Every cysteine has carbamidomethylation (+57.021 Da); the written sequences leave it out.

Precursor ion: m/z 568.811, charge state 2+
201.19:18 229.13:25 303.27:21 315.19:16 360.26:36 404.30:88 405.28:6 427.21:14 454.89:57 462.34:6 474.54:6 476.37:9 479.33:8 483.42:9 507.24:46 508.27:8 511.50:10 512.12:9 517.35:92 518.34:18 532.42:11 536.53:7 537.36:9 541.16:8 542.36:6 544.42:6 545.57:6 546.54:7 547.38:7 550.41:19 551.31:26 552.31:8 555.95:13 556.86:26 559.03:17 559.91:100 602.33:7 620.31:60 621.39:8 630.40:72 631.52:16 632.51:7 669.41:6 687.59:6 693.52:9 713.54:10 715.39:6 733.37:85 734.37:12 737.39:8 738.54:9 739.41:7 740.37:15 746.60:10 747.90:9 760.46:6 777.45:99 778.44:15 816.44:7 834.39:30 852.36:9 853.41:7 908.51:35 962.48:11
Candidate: DLMFLLTQR
Probability: 99%
Alternatives: n/a
Chemical formula: C51H85N13O14S | Explained intensity: 74% | Backbone bonds with an ion: 8 of 8 | Order not fixed by the main ion series: none
Peak assignments: a2+ 201.19 | b2+ 229.13 | y2+ 303.27 | b3+ 360.26 | y3+ 404.30 | y3+ isotope 405.28 | y7++ 454.89 | a4+ 479.33 | b4+ 507.24 | b4+ isotope 508.27 | y8++ 511.50 | y4+ 517.35 | y4+ isotope 518.34 | precursor-H2O++ 559.91 | b5-H2O+ 602.33 | b5+ 620.31 | b5+ isotope 621.39 | y5+ 630.40 | y5+ isotope 631.52 | b6-H2O+ 715.39 | b6+ 733.37 | b6+ isotope 734.37 | y6-NH3+ 760.46 | y6+ 777.45 | y6+ isotope 778.44 | b7-H2O+ 816.44 | b7+ 834.39 | y7+ 908.51 | b8+ 962.48

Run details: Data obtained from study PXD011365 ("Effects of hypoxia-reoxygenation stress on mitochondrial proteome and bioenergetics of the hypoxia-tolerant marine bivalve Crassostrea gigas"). The sample originates from Magallana gigas. Sample conditions: material: gill mitochondria; extract: phosphoprotein-enriched mitochondrial proteins. The peptides result from digestion with trypsin. Fragment m/z values are accurate only to about 0.5.